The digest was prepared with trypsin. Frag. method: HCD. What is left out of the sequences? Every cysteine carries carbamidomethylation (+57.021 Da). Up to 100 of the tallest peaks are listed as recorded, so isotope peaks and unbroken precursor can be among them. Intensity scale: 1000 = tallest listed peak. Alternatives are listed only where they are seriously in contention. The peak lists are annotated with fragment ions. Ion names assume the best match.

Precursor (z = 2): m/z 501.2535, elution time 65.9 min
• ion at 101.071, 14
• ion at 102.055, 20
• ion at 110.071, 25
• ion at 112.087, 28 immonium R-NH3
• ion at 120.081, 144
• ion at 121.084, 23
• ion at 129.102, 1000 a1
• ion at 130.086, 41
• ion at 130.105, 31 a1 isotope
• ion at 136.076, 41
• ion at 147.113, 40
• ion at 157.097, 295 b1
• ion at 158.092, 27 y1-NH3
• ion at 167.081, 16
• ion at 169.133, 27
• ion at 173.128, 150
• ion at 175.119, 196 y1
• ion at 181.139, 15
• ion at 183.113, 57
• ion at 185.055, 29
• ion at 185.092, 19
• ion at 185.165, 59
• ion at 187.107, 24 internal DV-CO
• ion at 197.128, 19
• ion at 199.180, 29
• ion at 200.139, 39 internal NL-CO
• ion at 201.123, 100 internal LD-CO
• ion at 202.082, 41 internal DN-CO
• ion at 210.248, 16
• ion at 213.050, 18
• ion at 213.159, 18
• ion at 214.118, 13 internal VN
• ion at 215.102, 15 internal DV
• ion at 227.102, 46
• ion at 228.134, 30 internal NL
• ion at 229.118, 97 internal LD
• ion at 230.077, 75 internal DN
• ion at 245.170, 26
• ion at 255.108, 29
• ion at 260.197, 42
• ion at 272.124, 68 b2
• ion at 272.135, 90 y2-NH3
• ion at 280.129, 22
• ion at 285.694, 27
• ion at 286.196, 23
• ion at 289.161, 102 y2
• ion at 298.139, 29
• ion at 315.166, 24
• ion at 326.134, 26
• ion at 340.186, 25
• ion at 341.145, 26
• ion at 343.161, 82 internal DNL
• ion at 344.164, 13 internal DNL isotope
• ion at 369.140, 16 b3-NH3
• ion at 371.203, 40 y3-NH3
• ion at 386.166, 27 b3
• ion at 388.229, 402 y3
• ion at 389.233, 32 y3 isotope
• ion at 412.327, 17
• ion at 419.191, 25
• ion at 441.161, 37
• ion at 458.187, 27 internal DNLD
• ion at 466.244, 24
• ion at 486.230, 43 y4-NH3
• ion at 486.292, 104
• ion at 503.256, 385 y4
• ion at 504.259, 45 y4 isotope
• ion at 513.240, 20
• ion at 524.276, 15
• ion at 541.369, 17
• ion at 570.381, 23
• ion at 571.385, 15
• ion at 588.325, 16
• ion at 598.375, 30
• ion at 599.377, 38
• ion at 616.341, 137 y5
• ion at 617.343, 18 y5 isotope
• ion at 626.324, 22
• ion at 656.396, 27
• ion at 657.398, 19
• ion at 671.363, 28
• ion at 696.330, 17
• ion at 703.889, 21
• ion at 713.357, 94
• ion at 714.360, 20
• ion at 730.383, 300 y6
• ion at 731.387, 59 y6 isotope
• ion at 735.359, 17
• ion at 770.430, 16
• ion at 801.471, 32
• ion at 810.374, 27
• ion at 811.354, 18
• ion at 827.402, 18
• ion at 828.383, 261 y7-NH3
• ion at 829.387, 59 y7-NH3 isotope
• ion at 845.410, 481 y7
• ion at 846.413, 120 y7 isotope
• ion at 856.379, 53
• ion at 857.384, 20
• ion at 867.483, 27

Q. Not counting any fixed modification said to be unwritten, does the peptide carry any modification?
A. Yes, this peptide has carbamylation on the N-terminus.

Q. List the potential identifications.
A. [Carbamyl]-IDNLDVNR [secure, 99%]

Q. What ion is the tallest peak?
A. At m/z 129.102: a1, corresponding to the first residue (I), charge 1+, minus CO.

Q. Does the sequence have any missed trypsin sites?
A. Missed cleavages: none.

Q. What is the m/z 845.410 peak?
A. That peak, m/z 845.410, is y7: the last 7 residues (DNLDVNR), charge 1+.